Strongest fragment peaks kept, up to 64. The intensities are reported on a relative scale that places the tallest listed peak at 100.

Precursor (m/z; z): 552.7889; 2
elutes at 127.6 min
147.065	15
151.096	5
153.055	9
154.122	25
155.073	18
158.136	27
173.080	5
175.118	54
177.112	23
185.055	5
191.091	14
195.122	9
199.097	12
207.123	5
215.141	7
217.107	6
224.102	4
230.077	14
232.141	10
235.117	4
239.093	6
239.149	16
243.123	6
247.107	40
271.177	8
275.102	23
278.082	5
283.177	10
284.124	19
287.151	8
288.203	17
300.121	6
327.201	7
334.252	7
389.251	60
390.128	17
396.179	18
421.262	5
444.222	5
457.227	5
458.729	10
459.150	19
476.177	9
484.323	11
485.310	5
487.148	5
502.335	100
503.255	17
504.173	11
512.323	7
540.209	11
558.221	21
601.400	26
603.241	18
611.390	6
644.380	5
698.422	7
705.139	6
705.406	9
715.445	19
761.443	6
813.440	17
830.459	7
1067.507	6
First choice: [-17.0265]-QYDNVLTLR - 99%
Mods: cyclisation to pyroglutamate on the N-terminus | Theoretical neutral mass: 1103.5611 Da | Error: +1.9 ppm | Intensity explained: 52% | From protein: NAD-dependent epimerase/dehydratase (EZY22, A2PZD2) | Taxon: Chlamydomonas reinhardtii | Measured neutral mass: 1103.563 Da
Assignments: 175.118 [y1] | 215.141 [int(LT)] | 230.077 [int(DN)] | 247.107 [a2] | 271.177 [y2-NH3] | 275.102 [b2] | 288.203 [y2] | 327.201 [int(NVL)] | 389.251 [y3] | 390.128 [b3] | 476.177 [a4] | 484.323 [y4-H2O] | 485.310 [y4-NH3] | 487.148 [b4-NH3] | 502.335 [y4] | 504.173 [b4] | 601.400 [y5] | 603.241 [b5] | 698.422 [y6-NH3] | 715.445 [y6] | 813.440 [y7-NH3] | 830.459 [y7]

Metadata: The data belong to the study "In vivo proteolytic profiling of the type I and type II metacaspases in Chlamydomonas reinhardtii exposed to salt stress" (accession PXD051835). The biological material was derived from Chlamydomonas reinhardtii. The peptides result from digestion with trypsin. Measured on Q Exactive HF.